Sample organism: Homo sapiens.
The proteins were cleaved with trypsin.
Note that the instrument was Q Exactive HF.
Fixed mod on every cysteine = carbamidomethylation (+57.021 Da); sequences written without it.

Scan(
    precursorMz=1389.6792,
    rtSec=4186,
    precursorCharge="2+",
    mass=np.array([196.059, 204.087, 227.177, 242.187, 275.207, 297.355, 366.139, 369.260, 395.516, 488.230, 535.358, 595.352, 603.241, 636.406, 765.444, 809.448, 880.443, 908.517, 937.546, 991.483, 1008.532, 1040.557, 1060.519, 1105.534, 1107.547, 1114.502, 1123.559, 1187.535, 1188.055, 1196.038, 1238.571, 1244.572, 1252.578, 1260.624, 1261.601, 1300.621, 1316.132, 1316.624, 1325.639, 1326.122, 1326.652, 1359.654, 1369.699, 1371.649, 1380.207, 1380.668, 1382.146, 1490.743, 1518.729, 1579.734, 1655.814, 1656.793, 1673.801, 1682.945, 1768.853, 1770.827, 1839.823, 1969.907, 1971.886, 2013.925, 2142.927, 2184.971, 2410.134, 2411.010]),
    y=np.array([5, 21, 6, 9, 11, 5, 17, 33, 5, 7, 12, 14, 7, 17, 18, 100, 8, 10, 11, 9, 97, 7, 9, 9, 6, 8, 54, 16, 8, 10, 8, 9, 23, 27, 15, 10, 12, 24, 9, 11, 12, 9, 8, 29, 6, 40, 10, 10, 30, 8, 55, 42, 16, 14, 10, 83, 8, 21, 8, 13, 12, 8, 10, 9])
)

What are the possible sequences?
LVRPEVDVMCTAFHDNEETFLKK - very strong

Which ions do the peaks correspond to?
242.187 = internal LK | 275.207 = y2+ | 369.260 = b3+ | 535.358 = y4+ | 595.352 = b5+ | 636.406 = y5+ | 765.444 = y6+ | 809.448 = b7+ | 908.517 = b8+ | 1008.532 = y8+ | 1123.559 = y9+ | 1196.038 = b20++ | 1252.578 = b21++ | 1260.624 = y10+ | 1316.624 = b22++ | 1380.668 = precursor-H2O++ | 1490.743 = a13+ | 1518.729 = b13+ | 1770.827 = b15+ | 1969.907 = y16+ | 2013.925 = b17+

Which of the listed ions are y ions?
y2, y4, y5, y6, y8, y9, y10 and y16.

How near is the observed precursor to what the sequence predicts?
Taking 1389.6831 as the calculated m/z, the error equals -2.8 ppm.